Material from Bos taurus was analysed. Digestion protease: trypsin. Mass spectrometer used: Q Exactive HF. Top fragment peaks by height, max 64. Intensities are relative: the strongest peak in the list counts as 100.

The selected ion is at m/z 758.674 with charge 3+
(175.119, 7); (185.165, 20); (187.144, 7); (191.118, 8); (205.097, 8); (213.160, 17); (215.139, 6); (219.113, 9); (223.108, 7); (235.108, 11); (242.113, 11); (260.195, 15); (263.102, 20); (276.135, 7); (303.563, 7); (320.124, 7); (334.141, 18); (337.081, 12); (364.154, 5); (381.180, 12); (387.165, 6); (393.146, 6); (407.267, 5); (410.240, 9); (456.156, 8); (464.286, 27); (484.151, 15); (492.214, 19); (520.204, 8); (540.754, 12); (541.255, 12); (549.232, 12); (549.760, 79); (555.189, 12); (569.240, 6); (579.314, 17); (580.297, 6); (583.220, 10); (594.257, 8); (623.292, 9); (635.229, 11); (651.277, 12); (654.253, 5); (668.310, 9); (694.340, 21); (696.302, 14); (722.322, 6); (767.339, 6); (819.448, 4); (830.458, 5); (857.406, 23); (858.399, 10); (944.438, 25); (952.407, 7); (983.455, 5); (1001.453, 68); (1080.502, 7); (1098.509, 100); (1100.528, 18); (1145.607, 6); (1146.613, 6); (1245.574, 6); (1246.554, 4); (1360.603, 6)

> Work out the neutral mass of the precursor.
2273.000 Da, which is the difference m/z − 1.00728 multiplied by 3.

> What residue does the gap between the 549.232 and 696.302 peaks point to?
The peaks are 147.070 apart, matching phenylalanine (F) with residue mass 147.068.

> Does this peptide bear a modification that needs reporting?
Yes, namely trioxidation on C3.

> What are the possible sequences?
VLC[Trioxidation]QGFAFDFPGSYDDGFLK, 90%

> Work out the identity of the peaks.
y10 = 1098.509, y10++ = 549.760, y9 = 1001.453, y4 = 464.286, y8 = 944.438, y7 = 857.406, y6 = 694.340, a2 = 185.165, internal-FD = 263.102, b4 = 492.214, internal-AFD = 334.141, b2 = 213.160, y5 = 579.314, internal-C[Trioxidation]QGF = 484.151, y2 = 260.195, b6 = 696.302, b5 = 549.232, internal-C[Trioxidation]QG = 337.081, y10-H2O++ isotope = 541.255, y10-H2O++ = 540.754, internal-PGSYDD = 635.229, internal-PGS = 242.113, internal-FD-CO = 235.108, internal-FA = 219.113, y11++ = 623.292, a6 = 668.310, internal-GF = 205.097, internal-FA-CO = 191.118, internal-PGSYD = 520.204, y10-H2O = 1080.502, internal-DGF = 320.124, internal-GFA = 276.135, y11 = 1245.574, b7 = 767.339, internal-LC[Trioxidation]Q = 393.146, y12 = 1360.603, y3 = 407.267, b3 = 364.154, y9-H2O = 983.455

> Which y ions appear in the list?
y2, y3, y4, y5, y6, y7, y8, y9, y10, y11 and y12.

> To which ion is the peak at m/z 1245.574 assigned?
The ion at m/z 1245.574 is y11, corresponding to the last 11 residues (FPGSYDDGFLK), charge 1+.

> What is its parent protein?
Ribosyldihydronicotinamide dehydrogenase [quinone] (NQO2, Q3SZT2), residues 120 to 139.

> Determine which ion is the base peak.
m/z 1098.509 is y10: the last 10 residues (PGSYDDGFLK), charge 1+.